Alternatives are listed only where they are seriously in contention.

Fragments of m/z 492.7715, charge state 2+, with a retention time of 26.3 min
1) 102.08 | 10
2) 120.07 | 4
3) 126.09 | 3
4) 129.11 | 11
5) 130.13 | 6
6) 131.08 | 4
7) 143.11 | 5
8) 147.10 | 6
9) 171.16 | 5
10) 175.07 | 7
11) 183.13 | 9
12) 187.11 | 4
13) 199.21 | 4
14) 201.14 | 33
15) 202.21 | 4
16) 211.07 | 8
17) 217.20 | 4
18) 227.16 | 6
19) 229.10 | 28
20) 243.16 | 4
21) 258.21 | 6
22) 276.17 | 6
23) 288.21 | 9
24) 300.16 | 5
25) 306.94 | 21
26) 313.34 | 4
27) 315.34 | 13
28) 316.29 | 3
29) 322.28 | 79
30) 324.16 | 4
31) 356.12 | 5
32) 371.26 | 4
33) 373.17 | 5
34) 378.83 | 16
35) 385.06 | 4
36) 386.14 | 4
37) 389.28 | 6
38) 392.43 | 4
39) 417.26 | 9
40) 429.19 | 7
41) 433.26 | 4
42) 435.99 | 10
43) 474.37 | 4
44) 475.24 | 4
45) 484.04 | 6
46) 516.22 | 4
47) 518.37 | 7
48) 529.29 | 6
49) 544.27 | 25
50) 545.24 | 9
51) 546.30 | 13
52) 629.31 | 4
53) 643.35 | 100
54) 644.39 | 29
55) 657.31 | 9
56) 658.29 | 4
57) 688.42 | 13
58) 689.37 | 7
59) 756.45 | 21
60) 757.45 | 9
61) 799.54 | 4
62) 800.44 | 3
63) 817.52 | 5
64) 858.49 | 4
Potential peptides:
  EVLPEELR - confident, 99%
Molecular formula: C43H73N11O15
Calculated monoisotopic mass: 983.5288 Da
Mass error: -0.3 ppm
Matched intensity: 56%
Backbone bonds with an ion: 6 of 7
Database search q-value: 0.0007
Protein: uroporphyrinogen-III C-methyltransferase (DVU_0734, Q72E45)
Location: 391-398
Residues whose order the peaks leave open: E1-V2
Marked peaks:
1) 102.08 | 10 <a1>
2) 120.07 | 4 <?>
3) 126.09 | 3 <?>
4) 129.11 | 11 <?>
5) 130.13 | 6 <?>
6) 131.08 | 4 <?>
7) 143.11 | 5 <?>
8) 147.10 | 6 <?>
9) 171.16 | 5 <?>
10) 175.07 | 7 <y1>
11) 183.13 | 9 <?>
12) 187.11 | 4 <?>
13) 199.21 | 4 <?>
14) 201.14 | 33 <a2>
15) 202.21 | 4 <?>
16) 211.07 | 8 <b2-H2O>
17) 217.20 | 4 <?>
18) 227.16 | 6 <?>
19) 229.10 | 28 <b2>
20) 243.16 | 4 <?>
21) 258.21 | 6 <?>
22) 276.17 | 6 <?>
23) 288.21 | 9 <y2>
24) 300.16 | 5 <?>
25) 306.94 | 21 <?>
26) 313.34 | 4 <?>
27) 315.34 | 13 <?>
28) 316.29 | 3 <?>
29) 322.28 | 79 <y5²⁺>
30) 324.16 | 4 <b3-H2O>
31) 356.12 | 5 <?>
32) 371.26 | 4 <?>
33) 373.17 | 5 <?>
34) 378.83 | 16 <y6²⁺>
35) 385.06 | 4 <?>
36) 386.14 | 4 <?>
37) 389.28 | 6 <?>
38) 392.43 | 4 <?>
39) 417.26 | 9 <y3>
40) 429.19 | 7 <?>
41) 433.26 | 4 <?>
42) 435.99 | 10 <?>
43) 474.37 | 4 <?>
44) 475.24 | 4 <?>
45) 484.04 | 6 <?>
46) 516.22 | 4 <?>
47) 518.37 | 7 <?>
48) 529.29 | 6 <y4-NH3>
49) 544.27 | 25 <?>
50) 545.24 | 9 <?>
51) 546.30 | 13 <y4>
52) 629.31 | 4 <?>
53) 643.35 | 100 <y5>
54) 644.39 | 29 <y5 iso1>
55) 657.31 | 9 <?>
56) 658.29 | 4 <?>
57) 688.42 | 13 <?>
58) 689.37 | 7 <?>
59) 756.45 | 21 <y6>
60) 757.45 | 9 <y6 iso1>
61) 799.54 | 4 <?>
62) 800.44 | 3 <?>
63) 817.52 | 5 <?>
64) 858.49 | 4 <?>

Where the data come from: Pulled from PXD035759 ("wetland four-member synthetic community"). Conditions of this sample: organism: Ruminiclostridium cellulolyticum + Desulfovibrio vulgaris + Methanospirillum hungatei + Methanosaeta concilii; strain: H10 + Hildenborough + JF-1 + GP6; material: cells (quad-culture cell pellet); medium: modified VM medium with 10 g/L cellulose. For digestion, trypsin was used. The instrument was LTQ Orbitrap Elite, and the fragmentation method was HCD. Fragment masses are of low resolution, good to about 0.5 m/z.